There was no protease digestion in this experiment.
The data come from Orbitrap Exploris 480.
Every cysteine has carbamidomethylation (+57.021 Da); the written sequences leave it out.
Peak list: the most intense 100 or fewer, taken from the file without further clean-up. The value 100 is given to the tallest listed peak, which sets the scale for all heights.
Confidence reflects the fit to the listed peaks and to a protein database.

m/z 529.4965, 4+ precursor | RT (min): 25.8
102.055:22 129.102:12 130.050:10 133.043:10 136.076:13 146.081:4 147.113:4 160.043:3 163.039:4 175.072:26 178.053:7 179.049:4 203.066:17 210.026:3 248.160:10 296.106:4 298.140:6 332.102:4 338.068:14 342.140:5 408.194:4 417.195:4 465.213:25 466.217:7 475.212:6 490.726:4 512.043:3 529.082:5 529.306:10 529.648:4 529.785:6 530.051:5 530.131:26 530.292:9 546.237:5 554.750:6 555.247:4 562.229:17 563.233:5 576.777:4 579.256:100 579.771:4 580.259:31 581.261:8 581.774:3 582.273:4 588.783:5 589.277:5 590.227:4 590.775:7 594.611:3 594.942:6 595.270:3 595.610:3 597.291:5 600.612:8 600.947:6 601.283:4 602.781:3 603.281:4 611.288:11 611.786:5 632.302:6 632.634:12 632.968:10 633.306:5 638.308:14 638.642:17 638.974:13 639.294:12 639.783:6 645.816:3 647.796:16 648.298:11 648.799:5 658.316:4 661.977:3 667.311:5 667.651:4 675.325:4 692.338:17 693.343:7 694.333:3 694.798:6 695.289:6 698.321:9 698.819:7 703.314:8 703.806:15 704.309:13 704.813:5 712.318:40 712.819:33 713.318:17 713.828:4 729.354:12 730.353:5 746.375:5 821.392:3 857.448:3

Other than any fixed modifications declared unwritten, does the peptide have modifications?
Negative.

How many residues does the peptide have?
18 residues in total.

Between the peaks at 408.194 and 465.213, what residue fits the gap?
That is a gap of 57.019, so it matches glycine (G) (residue mass 57.021).

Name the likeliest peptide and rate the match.
DSLGREAKCYNELNGCTK, probability 0.99

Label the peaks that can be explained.
579.256 [y5], 712.318 [b12 2+], 712.819 [b12 2+ M+1], 580.259 [y5 M+1], 175.072 [a2], 465.213 [y4], 102.055 [immonium E], 203.066 [b2], 713.318 [b12 2+ M+2], 638.642 [y16 3+ M+1], 562.229 [y5-NH3], 692.338 [y6], 647.796 [b11 2+], 703.806 [b12-NH3 2+], 638.308 [y16 3+], 136.076 [immonium Y], 638.974 [y16 3+ M+2], 704.309 [b12-NH3 2+ M+1], 129.102 [y1-H2O], 729.354 [b7], 648.298 [b11 2+ M+1], 133.043 [immonium C(cam)], 248.160 [y2], 581.261 [y5 M+2], 600.612 [y15 3+], 703.314 [b12-H2O 2+], 693.343 [y6 M+1], 590.775 [b10 2+], 466.217 [y4 M+1], 600.947 [y15 3+ M+1], 298.140 [b3-H2O], 475.212 [b12 3+], 648.799 [b11 2+ M+2], 730.353 [b7 M+1], 704.813 [b12-NH3 2+ M+2], 667.311 [y17 3+], 563.233 [y5-NH3 M+1], 147.113 [y1], 408.194 [y3], 582.273 [b10-H2O 2+ M+1], 332.102 [int. NGC], 658.316 [b6], 601.283 [y15 3+ M+2], 667.651 [y17 3+ M+1], 581.774 [b10-H2O 2+], 857.448 [b8]

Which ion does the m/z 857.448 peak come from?
m/z: 857.448 | Ion: b8 | Description: the first 8 residues (DSLGREAK), charge 1+

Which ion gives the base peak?
m/z 579.256 is due to y5, that is, the last 5 residues (NGCTK), charge 1+.